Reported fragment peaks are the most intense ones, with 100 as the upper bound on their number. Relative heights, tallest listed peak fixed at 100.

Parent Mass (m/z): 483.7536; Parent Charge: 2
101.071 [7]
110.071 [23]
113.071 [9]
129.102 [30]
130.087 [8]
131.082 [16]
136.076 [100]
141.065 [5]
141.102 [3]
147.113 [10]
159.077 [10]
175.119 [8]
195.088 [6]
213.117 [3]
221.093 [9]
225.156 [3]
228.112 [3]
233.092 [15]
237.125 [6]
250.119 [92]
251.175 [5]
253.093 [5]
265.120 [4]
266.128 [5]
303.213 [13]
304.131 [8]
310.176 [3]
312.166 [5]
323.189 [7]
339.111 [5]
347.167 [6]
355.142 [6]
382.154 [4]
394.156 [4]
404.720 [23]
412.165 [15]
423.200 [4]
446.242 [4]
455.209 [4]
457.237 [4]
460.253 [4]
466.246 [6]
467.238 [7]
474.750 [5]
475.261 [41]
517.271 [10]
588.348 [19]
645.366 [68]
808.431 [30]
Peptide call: GTYGLGDRK (prob. 0.99)
Molecular formula: C41H67N13O14
Precursor mass error: -0.4 ppm
Intensity explained: 60%
Cleavages seen: 6 of 8
Protein: Microtubule-associated protein tau (MAPT, P10636)
Protein's organism: Homo sapiens
Peptide ends: one end was not made by the enzyme
Stretches of unproven order: G1-T2, G6-D7
Peak assignments:
147.113,y1
303.213,y2
475.261,y4
588.348,y5
645.366,y6
323.189,y6^2+
808.431,y7
404.720,y7^2+
159.077,b2
129.102,y1-18
130.087,y1-17
446.242,y8-18^2+
141.065,b2-18
304.131,b3-18
131.082,a2
474.750,parent-18^2+
221.093,int. YG
237.125,int. TY-28
265.120,int. TY
136.076,immonium Y

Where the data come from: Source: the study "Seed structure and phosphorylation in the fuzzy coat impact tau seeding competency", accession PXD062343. organism=Homo sapiens. The study asks how tau filament core structure and phosphorylation of the disordered fuzzy coat affect tau seeding in primary neurons and mice. For the proteomics part, tau was phosphorylated in vitro with single kinases (CK1 delta, GSK3 beta, SAPK4) or a combination of all three. Excised gel bands were analysed by LC-MS/MS to map phosphorylation sites against untreated tau, with one run per treatment. Sample details: treatment: SAPK4 (MAPK13) kinase. Protease: trypsin. Mass spectrometer: Orbitrap Exploris 480. Fragmentation method: HCD.